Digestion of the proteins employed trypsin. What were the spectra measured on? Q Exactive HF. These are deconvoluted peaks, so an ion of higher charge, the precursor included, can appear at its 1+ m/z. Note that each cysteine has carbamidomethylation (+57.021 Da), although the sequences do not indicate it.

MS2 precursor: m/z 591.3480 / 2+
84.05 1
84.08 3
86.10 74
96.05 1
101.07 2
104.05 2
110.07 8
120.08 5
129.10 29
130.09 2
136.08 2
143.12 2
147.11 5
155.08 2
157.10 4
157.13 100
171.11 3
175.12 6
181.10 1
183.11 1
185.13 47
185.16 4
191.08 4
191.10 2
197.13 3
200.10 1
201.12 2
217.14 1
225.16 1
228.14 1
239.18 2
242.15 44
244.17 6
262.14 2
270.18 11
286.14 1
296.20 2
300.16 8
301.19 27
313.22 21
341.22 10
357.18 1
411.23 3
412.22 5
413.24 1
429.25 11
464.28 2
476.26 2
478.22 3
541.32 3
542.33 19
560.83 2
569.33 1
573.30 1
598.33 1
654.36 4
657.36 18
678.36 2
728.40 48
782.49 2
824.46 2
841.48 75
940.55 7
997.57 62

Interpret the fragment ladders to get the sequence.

Precursor: m/z 591.3480; charge: 2+; neutral mass: 1180.681 Da.

Starting from water plus a proton (19.018), the y series reads from the C-terminus:
y1 147.11: +128.09 = K
y2 244.17: +97.06 = P
y3 301.19: +57.02 = G
y4 429.25: +128.06 = Q
y5 542.33: +113.08 = L/I
y6 657.36: +115.03 = D
y7 728.40: +71.04 = A
y8 841.48: +113.08 = L/I
y9 940.55: +99.07 = V
y10 997.57: +57.02 = G
Remaining mass between the last y ion and MH+: 184.12 = possibly A + L/I

The b ions, taken from the N-terminus, build up from a proton (1.007):
b2 185.13: +184.12 = possibly A + L/I
b3 242.15: +57.02 = G
b4 341.22: +99.07 = V

These steps get as far as (184.12 Da)GVLADLQGPK, leaving the gaps open. Read L as L or I.

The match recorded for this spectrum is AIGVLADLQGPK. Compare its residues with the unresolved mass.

Gap 184.12 -> AI (184.121)
Its calculated mass is 1180.682 Da, and the precursor gives 1180.681.

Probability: 99%
Ions assigned: 147.11 y1 | 244.17 y2 | 301.19 y3 | 429.25 y4 | 542.33 y5 | 657.36 y6 | 728.40 y7 | 841.48 y8 | 940.55 y9 | 997.57 y10 | 185.13 b2 | 242.15 b3 | 341.22 b4 | 129.10 y1-H2O | 130.09 y1-NH3 | 411.23 y4-H2O | 412.22 y4-NH3 | 157.13 a2 | 313.22 a4 | 143.12 int IG-CO | 155.08 int GP | 157.10 int GV | 171.11 int IG | 270.18 int IGV | 300.16 int LAD | 357.18 int DLQ | 413.24 int LADL | 84.05 Q-NH3 immonium | 84.08 K-NH3 immonium | 86.10 L/I immonium | 101.07 Q immonium